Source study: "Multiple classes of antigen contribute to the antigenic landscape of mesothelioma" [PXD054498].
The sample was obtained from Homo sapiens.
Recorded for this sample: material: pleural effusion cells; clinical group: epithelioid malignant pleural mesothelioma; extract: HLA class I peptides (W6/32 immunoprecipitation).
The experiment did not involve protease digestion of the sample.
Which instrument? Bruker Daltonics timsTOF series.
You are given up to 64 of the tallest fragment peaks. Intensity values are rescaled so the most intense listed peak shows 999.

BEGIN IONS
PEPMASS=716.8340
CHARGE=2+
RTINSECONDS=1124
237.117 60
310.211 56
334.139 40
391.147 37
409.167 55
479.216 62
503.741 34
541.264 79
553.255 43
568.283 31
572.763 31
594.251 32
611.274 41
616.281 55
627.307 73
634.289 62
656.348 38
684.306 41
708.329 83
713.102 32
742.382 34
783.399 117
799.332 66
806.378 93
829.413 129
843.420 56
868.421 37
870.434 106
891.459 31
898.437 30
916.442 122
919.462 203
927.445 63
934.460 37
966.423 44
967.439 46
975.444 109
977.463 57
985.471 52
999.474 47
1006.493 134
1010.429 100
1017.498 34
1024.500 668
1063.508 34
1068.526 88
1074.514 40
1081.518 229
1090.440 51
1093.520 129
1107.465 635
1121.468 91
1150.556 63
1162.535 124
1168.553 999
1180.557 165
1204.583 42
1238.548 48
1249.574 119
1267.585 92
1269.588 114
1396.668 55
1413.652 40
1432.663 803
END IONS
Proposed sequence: YTSGPGSRISSSSF
Confidence in the match: 0.99
Mods: none; Calculated monoisotopic mass: 1431.6630 Da; Precursor mass error: -6.7 ppm; Explained intensity: 65%; Bonds covered: 13 of 13; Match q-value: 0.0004; From protein: Keratin, type II cytoskeletal 8 (KRT8, P05787); Organism: Homo sapiens; Neutral mass: 1431.653 Da; Residues whose order the peaks leave open: none
Interpreted peaks:
237.117: a2
334.139: b3-H2O
409.167: b4
503.741: b10^2
541.264: y11^2
627.307: y6
634.289: b13^2
708.329: precursor-NH3^2
783.399: y7
806.378: b8
870.434: y8
891.459: a9
919.462: b9
927.445: y9
1006.493: b10
1024.500: y10
1063.508: y11-H2O
1081.518: y11
1093.520: b11
1150.556: y12-H2O
1162.535: b12-H2O
1168.553: y12
1180.557: b12
1249.574: b13-H2O
1267.585: b13
1269.588: y13
1432.663: precursor